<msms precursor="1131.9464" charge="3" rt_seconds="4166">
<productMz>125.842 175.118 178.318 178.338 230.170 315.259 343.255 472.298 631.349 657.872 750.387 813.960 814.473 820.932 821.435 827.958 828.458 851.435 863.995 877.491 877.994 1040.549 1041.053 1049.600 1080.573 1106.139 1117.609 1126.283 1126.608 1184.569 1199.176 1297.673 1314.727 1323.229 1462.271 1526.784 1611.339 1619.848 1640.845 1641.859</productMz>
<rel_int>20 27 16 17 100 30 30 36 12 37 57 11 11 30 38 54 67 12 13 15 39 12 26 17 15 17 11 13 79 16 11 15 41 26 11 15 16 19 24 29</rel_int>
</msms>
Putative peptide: [TMT6plex]-IEYDTFGELK[TMT6plex]VPNDK[TMT6plex]YYGAQTVR
Probability: 99%
Mods: a TMT 6/10/11-plex tag on the N-terminus, a TMT 6/10/11-plex tag on K10 and a TMT 6/10/11-plex tag on K15; Formula: C147[13C]12H244N33[15N]3O45; Precursor mass error: -1.5 ppm; Share of listed intensity explained: 66%; Bond coverage: 10 of 22; Source protein: Fumarate hydratase, mitochondrial (FH, P07954); Neutral mass: 3392.817 Da; Order not shown by the fragments: Y3-D4, F6-E8, L9-K10, P12-D14, K15-Y17, G18-V22
Peak assignments: 175.118 y1 | 230.170 tag ion | 315.259 a1 | 343.255 b1 | 472.298 b2 | 631.349 y6 | 657.872 y9++ | 750.387 b4 | 820.932 y12++ | 821.435 y12++ isotope | 827.958 b10++ | 828.458 b10++ isotope | 851.435 b5 | 877.491 b11++ | 1040.549 b14++ | 1041.053 b14++ isotope | 1126.283 prec-NH3+++ | 1184.569 b8 | 1314.727 y9 | 1526.784 y11-NH3 | 1640.845 y12 | 1641.859 y12 isotope

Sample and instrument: The sample was obtained from Homo sapiens. Sample details: material: cultured cells. enzyme=trypsin. Fragmentation by HCD; spectra measured on Orbitrap Fusion Lumos.